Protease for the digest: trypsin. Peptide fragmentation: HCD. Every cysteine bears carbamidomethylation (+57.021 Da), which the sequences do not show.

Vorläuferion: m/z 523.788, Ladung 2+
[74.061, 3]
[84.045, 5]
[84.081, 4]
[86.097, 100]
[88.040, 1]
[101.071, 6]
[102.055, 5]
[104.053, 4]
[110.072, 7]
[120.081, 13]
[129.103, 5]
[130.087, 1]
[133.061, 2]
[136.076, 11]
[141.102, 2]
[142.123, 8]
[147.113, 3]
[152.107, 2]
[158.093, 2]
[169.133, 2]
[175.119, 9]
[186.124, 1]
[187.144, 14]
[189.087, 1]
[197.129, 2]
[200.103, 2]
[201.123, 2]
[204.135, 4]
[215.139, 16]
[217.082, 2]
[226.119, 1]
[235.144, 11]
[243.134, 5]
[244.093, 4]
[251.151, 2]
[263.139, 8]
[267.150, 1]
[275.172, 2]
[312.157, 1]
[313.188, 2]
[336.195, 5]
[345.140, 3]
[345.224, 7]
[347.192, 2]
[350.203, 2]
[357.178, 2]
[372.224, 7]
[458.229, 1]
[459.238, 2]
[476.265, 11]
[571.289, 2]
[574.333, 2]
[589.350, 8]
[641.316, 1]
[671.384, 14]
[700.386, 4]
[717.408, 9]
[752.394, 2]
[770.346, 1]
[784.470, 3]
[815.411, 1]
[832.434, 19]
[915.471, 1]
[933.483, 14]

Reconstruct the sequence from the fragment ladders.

For precursor m/z 523.788 and charge 2+: neutral mass 1045.561 Da.

From the C-terminus, the y series, with water plus one proton (19.018) as its origin:
y1 175.119: +156.101 = R
y3 345.224: +170.105 = tentatively A + V, or G + L/I, order unknown
y4 476.265: +131.041 = M
y5 589.350: +113.085 = L/I
y6 717.408: +128.058 = Q
y7 832.434: +115.026 = D
y8 933.483: +101.049 = T
How far from the last y ion to MH+? 113.09 = L/I

b series | from N-terminus | start H+ (1.007):
b2 215.139: +214.132 = tentatively L/I + T, order unknown
b4 458.229: +243.090 = tentatively D + Q, or E + N, or G + W, order unknown

The steps fix LTDQLM(170.105 Da)R, where a mass stands for residues that they leave open. L = Leu or Ile.

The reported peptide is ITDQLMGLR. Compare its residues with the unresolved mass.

170.105 Da is GL, whose residues add up to 170.106.
The whole peptide comes to 1045.559 Da, against 1045.561 measured.

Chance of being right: 99%
Peak annotations:
  175.12 y1
  345.22 y3
  476.27 y4
  589.35 y5
  717.41 y6
  832.43 y7
  933.48 y8
  215.14 b2
  458.23 b4
  158.09 y1-NH3
  459.24 y4-NH3
  700.39 y6-NH3
  815.41 y7-NH3
  915.47 y8-H2O
  197.13 b2-H2O
  312.16 b3-H2O
  187.14 a2
  189.09 internal TD-CO
  217.08 internal TD
  244.09 internal DQ
  345.14 internal TDQ
  357.18 internal DQL
  74.06 Imm-T
  84.05 Imm-Q-NH3
  86.10 Imm-L/I
  88.04 Imm-D
  101.07 Imm-Q
  104.05 Imm-M